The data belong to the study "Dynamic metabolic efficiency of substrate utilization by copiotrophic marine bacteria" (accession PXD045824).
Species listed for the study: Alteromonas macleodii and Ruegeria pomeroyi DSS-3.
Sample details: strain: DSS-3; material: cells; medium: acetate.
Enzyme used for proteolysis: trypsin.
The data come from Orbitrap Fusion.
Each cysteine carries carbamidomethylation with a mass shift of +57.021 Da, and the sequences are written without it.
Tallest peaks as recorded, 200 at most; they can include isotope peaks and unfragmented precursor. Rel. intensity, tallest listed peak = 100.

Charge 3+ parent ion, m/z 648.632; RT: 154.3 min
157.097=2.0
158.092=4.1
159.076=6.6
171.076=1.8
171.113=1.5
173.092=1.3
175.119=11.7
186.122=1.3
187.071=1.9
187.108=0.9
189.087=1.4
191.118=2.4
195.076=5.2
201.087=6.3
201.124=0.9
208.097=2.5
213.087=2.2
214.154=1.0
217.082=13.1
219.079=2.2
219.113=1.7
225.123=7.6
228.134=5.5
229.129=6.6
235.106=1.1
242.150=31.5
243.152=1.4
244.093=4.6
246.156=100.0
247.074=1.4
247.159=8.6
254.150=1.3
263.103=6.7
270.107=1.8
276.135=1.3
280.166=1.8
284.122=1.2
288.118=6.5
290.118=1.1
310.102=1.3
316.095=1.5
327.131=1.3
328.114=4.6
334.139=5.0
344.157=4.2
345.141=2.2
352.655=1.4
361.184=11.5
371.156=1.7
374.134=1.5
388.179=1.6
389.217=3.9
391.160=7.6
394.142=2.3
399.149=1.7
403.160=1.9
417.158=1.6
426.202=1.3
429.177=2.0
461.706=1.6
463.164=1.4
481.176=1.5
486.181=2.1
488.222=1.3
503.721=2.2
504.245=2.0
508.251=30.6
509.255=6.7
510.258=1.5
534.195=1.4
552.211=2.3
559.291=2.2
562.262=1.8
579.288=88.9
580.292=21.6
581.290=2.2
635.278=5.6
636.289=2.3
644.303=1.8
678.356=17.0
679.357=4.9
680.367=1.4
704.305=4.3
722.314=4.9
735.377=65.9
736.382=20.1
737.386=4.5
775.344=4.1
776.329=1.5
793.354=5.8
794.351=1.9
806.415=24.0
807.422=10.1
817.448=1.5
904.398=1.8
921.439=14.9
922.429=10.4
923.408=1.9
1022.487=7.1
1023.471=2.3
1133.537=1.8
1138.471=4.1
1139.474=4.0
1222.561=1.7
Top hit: LQFDMSAETDAGVAFDAR
Confidence: 0.99
Chemical formula: C83H126N22O30S; Calculated mass: 1942.8731 Da; Bond coverage: 15 of 17; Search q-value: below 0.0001; Protein match: Outer membrane porin (SPO3430, Q5LMY2); Protein positions: 63-80; Organism: Ruegeria pomeroyi; Observed mass: 1942.874 Da
Matched peaks:
157.097 → GV internal
158.092 → y1-17
159.076 → SA internal
171.113 → VA internal
173.092 → AE-28 internal
175.119 → y1
187.071 → DA internal
189.087 → TD-28 internal
191.118 → AF-28 internal
201.087 → AE internal
214.154 → a2
217.082 → TD internal
219.079 → MS internal
219.113 → AF internal
225.123 → b2-17
228.134 → AGV internal
229.129 → y2-17
235.106 → FD-28 internal
242.150 → b2
243.152 → b2 isotope
244.093 → DAG internal
246.156 → y2
247.074 → DM internal
247.159 → y2 isotope
263.103 → FD internal
270.107 → SAE-18 internal
276.135 → QF internal
288.118 → SAE internal
290.118 → MSA internal
334.139 → AFD internal
344.157 → y3-17
345.141 → TDAG internal
361.184 → y3
389.217 → b3
391.160 → QFD internal
394.142 → FDM internal
417.158 → AETD internal
481.176 → FDMS internal
504.245 → b4
508.251 → y4
509.255 → y4 isotope
510.258 → y4 2nd isotope
562.262 → y5-17
579.288 → y5
580.292 → y5 isotope
581.290 → y5 2nd isotope
678.356 → y6
679.357 → y6 isotope
704.305 → b6-18
722.314 → b6
735.377 → y7
736.382 → y7 isotope
737.386 → y7 2nd isotope
775.344 → b7-18
776.329 → b7-17
793.354 → b7
794.351 → b7 isotope
806.415 → y8
807.422 → y8 isotope
921.439 → y9
1022.487 → y10
1138.471 → b10
1139.474 → b10 isotope
1222.561 → y12